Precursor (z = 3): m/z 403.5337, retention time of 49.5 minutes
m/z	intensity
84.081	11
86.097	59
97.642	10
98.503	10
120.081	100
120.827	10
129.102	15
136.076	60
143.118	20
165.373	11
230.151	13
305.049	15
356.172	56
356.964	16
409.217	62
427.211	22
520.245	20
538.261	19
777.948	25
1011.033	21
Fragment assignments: 120.081 = immonium F, 356.172 = b3, 409.217 = y3, 427.211 = b4, 520.245 = y4-H2O, 538.261 = y4
Shortlist:
1. AHFAFPEFSR - strong
Modified residues: none
Formula: C58H77N15O14
Calculated mass: 1207.5774 Da
Backbone bonds with an ion: 4 of 9
Measured neutral mass: 1207.579 Da
Order not fixed by the main ion series: A1-F3, F5-P6, F8-R10

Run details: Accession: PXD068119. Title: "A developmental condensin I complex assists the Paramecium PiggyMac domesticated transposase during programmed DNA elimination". Origin (species): Paramecium tetraurelia. The peptides come from proteins digested with trypsin. For these measurements the instrument was timsTOF Pro 2.